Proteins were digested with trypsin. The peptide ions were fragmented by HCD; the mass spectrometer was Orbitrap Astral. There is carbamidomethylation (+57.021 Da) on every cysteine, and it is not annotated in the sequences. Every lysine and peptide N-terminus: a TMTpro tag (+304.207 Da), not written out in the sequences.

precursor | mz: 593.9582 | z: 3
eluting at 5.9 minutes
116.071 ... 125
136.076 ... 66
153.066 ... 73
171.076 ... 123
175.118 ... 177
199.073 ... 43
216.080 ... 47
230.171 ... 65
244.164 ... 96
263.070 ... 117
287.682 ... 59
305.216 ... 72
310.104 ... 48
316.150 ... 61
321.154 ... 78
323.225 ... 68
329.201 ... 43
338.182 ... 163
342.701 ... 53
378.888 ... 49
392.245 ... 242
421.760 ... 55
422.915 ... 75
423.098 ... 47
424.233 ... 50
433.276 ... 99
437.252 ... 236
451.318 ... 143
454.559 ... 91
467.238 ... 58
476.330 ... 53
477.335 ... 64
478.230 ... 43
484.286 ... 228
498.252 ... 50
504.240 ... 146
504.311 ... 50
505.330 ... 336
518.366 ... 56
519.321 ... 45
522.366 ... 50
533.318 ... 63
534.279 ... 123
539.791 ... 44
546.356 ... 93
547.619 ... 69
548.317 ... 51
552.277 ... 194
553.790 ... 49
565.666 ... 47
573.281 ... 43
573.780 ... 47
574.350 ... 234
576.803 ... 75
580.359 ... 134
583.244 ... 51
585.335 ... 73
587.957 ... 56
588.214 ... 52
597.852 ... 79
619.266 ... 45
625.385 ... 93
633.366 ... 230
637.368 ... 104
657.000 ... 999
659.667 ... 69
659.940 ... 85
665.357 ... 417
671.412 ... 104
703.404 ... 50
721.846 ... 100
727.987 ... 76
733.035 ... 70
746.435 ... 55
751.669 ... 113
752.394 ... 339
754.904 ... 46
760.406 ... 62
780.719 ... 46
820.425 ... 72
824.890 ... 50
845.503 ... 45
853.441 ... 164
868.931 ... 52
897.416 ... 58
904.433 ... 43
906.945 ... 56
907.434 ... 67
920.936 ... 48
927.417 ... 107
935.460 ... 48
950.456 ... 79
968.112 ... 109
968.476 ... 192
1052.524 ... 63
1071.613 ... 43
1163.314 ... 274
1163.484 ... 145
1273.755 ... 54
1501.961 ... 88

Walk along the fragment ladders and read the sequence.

The precursor's neutral mass is 1778.853 Da, given m/z 593.9582 and charge 3+.

y ions: C-terminus first, starting mass water plus a proton (19.018):
y1 175.118: +156.100 = R
y2 338.182: +163.064 = Y
y3 437.252: +99.070 = V
y4 552.277: +115.025 = D
y6 752.394: +200.117 = a gap consistent with L/I + S, or T + V
y7 853.441: +101.047 = T
y8 968.476: +115.035 = D
Last y ion to whole peptide (MH+): 811.38 = a stretch that the mass alone does not identify

With a proton (1.007) as the starting point, the b ladder from the N-terminus reads:
b1 392.245: +391.238 = S with the terminal +304.21
b2 505.330: +113.085 = L/I
b3 665.357: +160.027 = C(+57.02)
b5 927.417: +262.060 = a gap consistent with D + M(+15.99)

The complement of y 968.476 lies 147.03 from b 665.357: M(+15.99)

Reading, N- to C-terminus: SLCM[Oxidation]DT[200.117]DVYR (unresolved stretches are given as masses). Each L may be isoleucine.

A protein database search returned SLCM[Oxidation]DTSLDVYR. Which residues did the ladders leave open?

- SL: calculated 200.116, observed 200.117
Whole peptide: calculated 1778.850 Da, measured 1778.853.

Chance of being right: 0.99
Matched peaks: {"175.118": "y1", "338.182": "y2", "437.252": "y3", "552.277": "y4", "752.394": "y6", "853.441": "y7", "968.476": "y8", "392.245": "b1", "505.330": "b2", "665.357": "b3", "927.417": "b5", "321.154": "y2-NH3", "950.456": "y8-H2O", "477.335": "a2", "637.368": "a3", "587.957": "precursor-H2O^3", "316.150": "internal-SLD", "423.098": "internal-CM[Oxidation]D", "136.076": "Imm-Y", "305.216": "tag ion"}